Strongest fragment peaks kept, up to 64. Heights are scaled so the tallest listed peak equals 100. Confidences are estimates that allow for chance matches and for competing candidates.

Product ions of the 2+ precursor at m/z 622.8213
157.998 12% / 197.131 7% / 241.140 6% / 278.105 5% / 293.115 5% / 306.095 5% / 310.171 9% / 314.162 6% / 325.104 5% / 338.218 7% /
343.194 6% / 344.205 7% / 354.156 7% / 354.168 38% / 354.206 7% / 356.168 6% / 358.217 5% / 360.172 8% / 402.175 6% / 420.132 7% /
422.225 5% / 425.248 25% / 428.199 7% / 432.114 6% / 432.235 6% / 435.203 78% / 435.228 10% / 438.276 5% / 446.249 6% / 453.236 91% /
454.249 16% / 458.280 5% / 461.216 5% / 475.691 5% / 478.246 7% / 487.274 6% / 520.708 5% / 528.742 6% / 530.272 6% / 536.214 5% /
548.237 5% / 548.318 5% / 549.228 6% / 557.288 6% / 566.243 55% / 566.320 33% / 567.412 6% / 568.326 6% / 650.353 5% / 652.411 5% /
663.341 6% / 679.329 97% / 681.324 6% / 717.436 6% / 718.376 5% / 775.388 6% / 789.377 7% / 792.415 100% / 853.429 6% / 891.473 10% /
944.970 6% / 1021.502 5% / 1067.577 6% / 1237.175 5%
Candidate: [Glu->pyro-Glu]-ELEVLLMC[Propionamide]NK (0.75)
Observed mass: 1243.628 Da
Fragment annotation:
197.131 → a2
306.095 → internal MC[Propionamide]
354.168 → b3
358.217 → internal LLM
435.203 → y3
435.228 → b4-H2O
446.249 → y7++
453.236 → b4
548.237 → y4-H2O
566.243 → y4
566.320 → b5
679.329 → y5
775.388 → y6-NH3
792.415 → y6
891.473 → y7

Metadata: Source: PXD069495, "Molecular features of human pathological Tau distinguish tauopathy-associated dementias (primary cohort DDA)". Source species: Homo sapiens. Experimental condition: material: cerebral cortex; clinical group: chronic traumatic encephalopathy; extract: sarkosyl-insoluble fraction. The protease used was trypsin. Data acquired on timsTOF Pro.